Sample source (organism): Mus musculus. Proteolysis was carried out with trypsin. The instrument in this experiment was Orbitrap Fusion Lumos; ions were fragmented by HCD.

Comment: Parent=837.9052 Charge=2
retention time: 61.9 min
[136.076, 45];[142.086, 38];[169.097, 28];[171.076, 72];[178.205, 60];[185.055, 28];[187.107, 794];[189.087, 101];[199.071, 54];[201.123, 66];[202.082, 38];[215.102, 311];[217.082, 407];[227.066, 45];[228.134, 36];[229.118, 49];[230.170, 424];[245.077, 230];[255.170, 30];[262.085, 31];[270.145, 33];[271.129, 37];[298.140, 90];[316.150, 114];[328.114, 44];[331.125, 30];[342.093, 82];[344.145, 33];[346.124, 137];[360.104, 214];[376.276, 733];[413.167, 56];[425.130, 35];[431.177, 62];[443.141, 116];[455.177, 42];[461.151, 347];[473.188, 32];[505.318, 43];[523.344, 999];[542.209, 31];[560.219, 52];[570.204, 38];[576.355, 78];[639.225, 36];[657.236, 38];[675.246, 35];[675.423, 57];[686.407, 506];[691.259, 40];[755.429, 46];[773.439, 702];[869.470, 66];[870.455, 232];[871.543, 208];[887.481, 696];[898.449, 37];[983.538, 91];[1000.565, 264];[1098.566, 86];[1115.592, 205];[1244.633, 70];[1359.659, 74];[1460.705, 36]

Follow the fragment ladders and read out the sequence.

The precursor appears at m/z 837.9052 with charge 2+; its neutral mass is 1673.796 Da.

y series, read from the C-terminus, beginning at water plus a proton (19.018):
y1 376.276: +357.258 = K(+229.16)
y2 523.344: +147.068 = F
y3 686.407: +163.063 = Y
y4 773.439: +87.032 = S
y5 887.481: +114.042 = N
y6 1000.565: +113.084 = L/I
y7 1115.592: +115.027 = D
y8 1244.633: +129.041 = E
y9 1359.659: +115.026 = D
y10 1460.705: +101.046 = T
Step from the final y ion to the whole peptide (MH+): 214.10 = a gap that fits D + V (order open)

b ions: N-terminus first, starting mass one proton (1.007):
b2 215.102: +214.095 = a gap that fits D + V (order open)
b3 316.150: +101.048 = T
b4 431.177: +115.027 = D
b5 560.219: +129.042 = E
b6 675.246: +115.027 = D

Sequence with mass gaps: (214.095 Da)TDEDLNSYFK(tmt). Leu and Ile weigh the same, so both are written L.

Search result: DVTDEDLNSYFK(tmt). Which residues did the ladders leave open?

DV accounts for the 214.095 gap (calc. 214.095).
Total: 1673.799 Da calculated, 1673.796 Da from the precursor.

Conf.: 99%
Fragment matches: 523.344 -> y2; 187.107 -> a2; 376.276 -> y1; 773.439 -> y4; 887.481 -> y5; 686.407 -> y3; 230.170 -> tag ion; 217.082 -> internal TD; 461.151 -> internal TDED; 215.102 -> b2; 1000.565 -> y6; 870.455 -> y5-17; 245.077 -> internal DE; 360.104 -> internal DED; 1115.592 -> y7; 346.124 -> internal TDE; 316.150 -> b3; 189.087 -> internal TD-28; 983.538 -> y6-17; 298.140 -> b3-18; 1098.566 -> y7-17; 342.093 -> internal DED-18; 1359.659 -> y9; 1244.633 -> y8; 201.123 -> internal VT; 869.470 -> y5-18; 431.177 -> b4; 413.167 -> b4-18; 199.071 -> internal TD-18; 560.219 -> b5; 229.118 -> internal DL; 755.429 -> y4-18; 136.076 -> imm(Y); 227.066 -> internal DE-18; 328.114 -> internal TDE-18; 202.082 -> internal NS; 657.236 -> b6-18; 228.134 -> internal LN; 1460.705 -> y10; 675.246 -> b6; 473.188 -> internal DEDL; 542.209 -> b5-18